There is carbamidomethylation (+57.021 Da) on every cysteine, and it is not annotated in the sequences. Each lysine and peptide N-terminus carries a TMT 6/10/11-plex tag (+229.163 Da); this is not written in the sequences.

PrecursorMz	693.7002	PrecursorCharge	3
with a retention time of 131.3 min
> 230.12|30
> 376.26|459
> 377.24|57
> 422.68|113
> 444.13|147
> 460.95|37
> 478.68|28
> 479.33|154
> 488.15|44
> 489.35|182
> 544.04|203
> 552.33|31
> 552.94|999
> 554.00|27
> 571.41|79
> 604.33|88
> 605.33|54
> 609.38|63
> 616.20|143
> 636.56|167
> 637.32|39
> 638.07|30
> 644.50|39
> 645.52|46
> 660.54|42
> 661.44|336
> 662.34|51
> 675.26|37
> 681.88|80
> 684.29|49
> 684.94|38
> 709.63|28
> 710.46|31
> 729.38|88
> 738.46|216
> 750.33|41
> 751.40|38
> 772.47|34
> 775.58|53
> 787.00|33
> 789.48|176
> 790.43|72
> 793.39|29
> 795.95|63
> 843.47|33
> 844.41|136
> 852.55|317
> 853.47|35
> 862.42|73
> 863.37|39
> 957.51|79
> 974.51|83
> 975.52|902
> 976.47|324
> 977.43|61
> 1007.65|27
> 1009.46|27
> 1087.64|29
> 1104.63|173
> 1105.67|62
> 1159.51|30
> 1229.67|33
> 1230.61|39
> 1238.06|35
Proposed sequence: VEADMSLPSMQGDLK
Probability: 99%
Modified residues: only the fixed ones
Elemental formula: C83[13C]8H153N19[15N]2O29S2
Cleavages seen: 9 of 14
From protein: Protein AHNAK2 (AHNAK2, Q8IVF2)
Organism: Homo sapiens
Residues whose order the peaks leave open: V1-S6
Peaks accounted for: y1 = 376.26, y1 iso1 = 377.24, b7-H2O²⁺ = 479.33, y2 = 489.35, y8-H2O²⁺ = 544.04, y8²⁺ = 552.94, y3 = 604.33, y9²⁺ = 609.38, y4 = 661.44, y4 iso1 = 662.34, b12-H2O²⁺ = 729.38, b12²⁺ = 738.46, y5-NH3 = 772.47, y5 = 789.48, y5 iso1 = 790.43, b13²⁺ = 795.95, b14-H2O²⁺ = 843.47, b6-H2O = 844.41, b14²⁺ = 852.55, b6 = 862.42, b6 iso1 = 863.37, b7-H2O = 957.51, b7 = 975.52, b7 iso1 = 976.47, y7 = 1007.65, y8 = 1104.63, y8 iso1 = 1105.67, b9 = 1159.51

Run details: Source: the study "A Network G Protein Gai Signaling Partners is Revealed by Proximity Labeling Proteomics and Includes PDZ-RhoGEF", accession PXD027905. Origin (species): Homo sapiens. enzyme=trypsin. Data were collected with CID fragmentation on Orbitrap Fusion. Expect fragment mass errors of up to 0.5 m/z.